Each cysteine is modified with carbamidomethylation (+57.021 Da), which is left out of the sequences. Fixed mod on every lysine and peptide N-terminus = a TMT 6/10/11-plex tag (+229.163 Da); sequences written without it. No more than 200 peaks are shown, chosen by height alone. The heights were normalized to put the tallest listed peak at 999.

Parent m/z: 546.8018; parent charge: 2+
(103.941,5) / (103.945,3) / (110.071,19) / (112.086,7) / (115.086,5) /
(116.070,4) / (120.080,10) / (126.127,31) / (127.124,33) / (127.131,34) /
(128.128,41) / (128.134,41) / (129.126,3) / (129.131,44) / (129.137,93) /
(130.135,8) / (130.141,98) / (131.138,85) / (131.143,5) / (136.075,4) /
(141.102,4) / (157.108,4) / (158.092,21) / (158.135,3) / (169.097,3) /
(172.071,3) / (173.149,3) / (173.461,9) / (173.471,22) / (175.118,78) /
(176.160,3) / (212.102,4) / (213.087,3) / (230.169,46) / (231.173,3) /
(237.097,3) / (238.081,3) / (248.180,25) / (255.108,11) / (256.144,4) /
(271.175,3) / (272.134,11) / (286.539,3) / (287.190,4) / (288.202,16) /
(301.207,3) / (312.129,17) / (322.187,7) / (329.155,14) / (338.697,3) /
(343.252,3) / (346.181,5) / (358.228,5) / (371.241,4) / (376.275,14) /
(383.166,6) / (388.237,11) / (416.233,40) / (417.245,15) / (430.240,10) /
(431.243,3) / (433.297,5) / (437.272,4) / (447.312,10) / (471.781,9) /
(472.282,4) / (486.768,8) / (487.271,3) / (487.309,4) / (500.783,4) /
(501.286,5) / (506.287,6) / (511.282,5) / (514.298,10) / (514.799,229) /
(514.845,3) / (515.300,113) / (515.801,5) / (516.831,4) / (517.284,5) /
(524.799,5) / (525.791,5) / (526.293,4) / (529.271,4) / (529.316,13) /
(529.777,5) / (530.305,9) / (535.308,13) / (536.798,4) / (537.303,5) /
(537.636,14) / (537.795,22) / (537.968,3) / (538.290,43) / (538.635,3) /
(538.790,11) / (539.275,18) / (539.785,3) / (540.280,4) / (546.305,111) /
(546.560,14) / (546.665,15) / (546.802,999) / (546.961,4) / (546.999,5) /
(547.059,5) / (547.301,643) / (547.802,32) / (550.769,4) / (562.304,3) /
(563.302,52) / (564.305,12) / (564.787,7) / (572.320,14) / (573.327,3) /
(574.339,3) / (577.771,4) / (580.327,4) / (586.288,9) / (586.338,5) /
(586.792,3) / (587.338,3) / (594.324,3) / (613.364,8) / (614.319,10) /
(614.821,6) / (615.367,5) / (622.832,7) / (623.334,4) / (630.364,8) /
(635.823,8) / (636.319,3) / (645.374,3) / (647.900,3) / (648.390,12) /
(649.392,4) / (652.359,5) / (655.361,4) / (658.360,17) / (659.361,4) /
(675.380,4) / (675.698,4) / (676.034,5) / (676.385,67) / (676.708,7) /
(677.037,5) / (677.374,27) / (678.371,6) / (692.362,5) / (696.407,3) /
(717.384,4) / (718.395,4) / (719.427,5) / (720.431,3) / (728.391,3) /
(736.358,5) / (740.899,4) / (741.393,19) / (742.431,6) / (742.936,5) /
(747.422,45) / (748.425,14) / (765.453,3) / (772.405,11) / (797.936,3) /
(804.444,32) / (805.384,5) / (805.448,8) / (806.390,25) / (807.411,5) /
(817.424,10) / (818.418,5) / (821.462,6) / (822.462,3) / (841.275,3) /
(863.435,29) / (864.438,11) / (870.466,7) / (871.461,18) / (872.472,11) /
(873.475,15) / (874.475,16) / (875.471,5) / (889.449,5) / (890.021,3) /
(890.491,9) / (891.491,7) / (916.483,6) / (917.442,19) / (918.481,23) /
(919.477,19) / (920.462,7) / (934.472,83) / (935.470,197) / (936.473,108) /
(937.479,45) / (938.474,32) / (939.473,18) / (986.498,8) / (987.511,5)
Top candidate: GEFLAGNR
Reliability: high
Mods: only the fixed ones; Molecular formula: C45[13C]4H78N13[15N]O14; Theoretical neutral mass: 1091.5926 Da; Backbone bonds with an ion: 7 of 7; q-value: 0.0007; Precursor neutral mass: 1091.589 Da; Stretches of unproven order: none
Assigned peaks:
ion	m/z
y1+	175.118
y3+	346.181
y5+	530.305
y6+	677.374
b1+	287.190
b2+	416.233
b3+	563.302
b4+	676.385
b5+	747.422
b6+	804.444
b7+	918.481
y1-H2O+	157.108
y1-NH3+	158.092
y2-NH3+	272.134
y3-NH3+	329.155
a2+	388.237
a3+	535.308
a4+	648.390
a5+	719.427
a7+	890.491
precursor-H2O++	537.795
precursor-NH3++	538.290
precursor++	546.802
Imm-R-NH3	112.086
Imm-F	120.080
whole tag	230.169
reporter	126.127
reporter	127.124
reporter	127.131
reporter	128.128
reporter	128.134
reporter	129.126
reporter	129.131
reporter	129.137
reporter	130.135
reporter	130.141
reporter	131.138
reporter	131.143
whole tag isotope	231.173
precursor-NH3++ isotope	538.790
b3+ isotope	564.305
a4+ isotope	649.392
y6+ isotope	678.371
a5+ isotope	720.431
b5+ isotope	748.425
b6+ isotope	805.448
a7+ isotope	891.491
b7+ isotope	919.477

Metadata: Taxon: Thermochaetoides thermophila. The sample: strain: CGMCC 3.17990; material: mycelium; medium: CCM medium; time: 3 days growth; temperature: 30, 50 and 55 °C mixed in one TMT set; fraction: 7. The peptides come from proteins digested with trypsin. Mass spectrometer Q Exactive Plus, fragmentation HCD.